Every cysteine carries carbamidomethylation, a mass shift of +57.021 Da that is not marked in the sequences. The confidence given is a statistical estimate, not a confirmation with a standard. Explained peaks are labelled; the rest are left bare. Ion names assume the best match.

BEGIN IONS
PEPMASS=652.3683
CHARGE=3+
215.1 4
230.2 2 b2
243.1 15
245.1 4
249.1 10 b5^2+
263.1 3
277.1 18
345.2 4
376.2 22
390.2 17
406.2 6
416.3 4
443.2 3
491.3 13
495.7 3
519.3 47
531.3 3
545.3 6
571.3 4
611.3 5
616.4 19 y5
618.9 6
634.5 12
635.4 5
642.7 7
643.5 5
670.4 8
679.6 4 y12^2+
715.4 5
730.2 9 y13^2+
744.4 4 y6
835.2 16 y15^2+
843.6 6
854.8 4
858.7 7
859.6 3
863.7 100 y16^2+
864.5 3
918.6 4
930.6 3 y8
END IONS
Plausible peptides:
  TKGPITGEQIADKLNLTR, highly likely, 90%
Theoretical neutral mass: 1954.0847 Da
Share of listed intensity explained: 40%
Cleavages seen: 7 of 17
Observed mass: 1954.083 Da

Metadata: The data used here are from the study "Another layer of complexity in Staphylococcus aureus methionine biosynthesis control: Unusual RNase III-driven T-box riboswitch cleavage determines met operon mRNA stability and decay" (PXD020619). The origin of the sample is Staphylococcus aureus subsp. aureus str. Newman. Sample details: strain: Newman; material: cells; medium: chemically defined medium without methionine; treatment: methionine addition after methionine deprivation; dose: 10 mM methionine. Enzyme used for proteolysis: trypsin. Fragment masses are of low resolution, good to about 0.5 m/z.